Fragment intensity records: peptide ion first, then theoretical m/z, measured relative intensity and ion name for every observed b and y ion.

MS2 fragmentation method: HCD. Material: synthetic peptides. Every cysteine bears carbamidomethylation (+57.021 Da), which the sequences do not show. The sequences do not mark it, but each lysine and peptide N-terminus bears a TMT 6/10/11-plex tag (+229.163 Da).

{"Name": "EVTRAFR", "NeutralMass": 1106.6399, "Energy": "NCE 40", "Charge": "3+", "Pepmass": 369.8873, "x": [175.119, 322.187, 325.690, 358.219, 359.213, 375.224, 393.224, 458.281, 559.329], "rel": [99, 24, 5, 23, 100, 16, 42, 31, 9], "ion": ["y_1", "y_2", "y_5++", "b_4++", "b_1", "y_6++", "y_3", "b_2", "b_3"]}

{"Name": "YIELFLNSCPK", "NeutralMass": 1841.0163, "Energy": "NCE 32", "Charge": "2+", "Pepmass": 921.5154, "x": [376.276, 393.234, 473.328, 506.318, 633.359, 635.360, 720.391, 748.444, 834.434, 895.513, 947.518, 1008.597, 1094.587, 1122.640, 1207.671, 1209.672, 1336.713, 1369.702, 1449.797], "rel": [15, 49, 100, 35, 21, 66, 31, 56, 47, 54, 41, 33, 41, 19, 22, 13, 24, 17, 20], "ion": ["y_1", "b_1", "y_2", "b_2", "y_3", "b_3", "y_4", "b_4", "y_5", "b_5", "y_6", "b_6", "y_7", "b_7", "y_8", "b_8", "y_9", "b_9", "y_10"]}

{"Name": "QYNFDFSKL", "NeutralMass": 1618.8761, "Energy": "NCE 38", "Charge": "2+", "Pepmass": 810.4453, "x": [358.229, 489.360, 521.292, 576.392, 635.335, 723.460, 744.898, 782.403, 838.487, 897.430, 985.556, 1044.499, 1099.599, 1131.531, 1262.662], "rel": [100, 26, 34, 32, 38, 68, 17, 15, 23, 73, 18, 13, 19, 14, 23], "ion": ["b_1", "y_2", "b_2", "y_3", "b_3", "y_4", "b_8++", "b_4", "y_5", "b_5", "y_6", "b_6", "y_7", "b_7", "y_8"]}

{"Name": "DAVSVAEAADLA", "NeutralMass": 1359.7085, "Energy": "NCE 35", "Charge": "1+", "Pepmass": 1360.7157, "x": [345.197, 416.234, 515.303, 602.335, 701.403, 772.440, 901.483, 972.520, 1043.557, 1158.584], "rel": [8, 15, 46, 100, 66, 47, 60, 28, 5, 19], "ion": ["b_1", "b_2", "b_3", "b_4", "b_5", "b_6", "b_7", "b_8", "b_9", "b_10"]}

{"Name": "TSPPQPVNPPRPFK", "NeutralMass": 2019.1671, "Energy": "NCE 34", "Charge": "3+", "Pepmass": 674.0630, "x": [331.218, 376.276, 418.250, 485.805, 620.397, 640.887, 740.414, 753.443, 801.970, 845.486, 1280.768], "rel": [33, 17, 50, 33, 17, 33, 33, 33, 100, 50, 17], "ion": ["b_1", "y_1", "b_2", "y_6++", "y_3", "y_9++", "b_5", "y_11++", "y_12++", "y_13++", "y_9"]}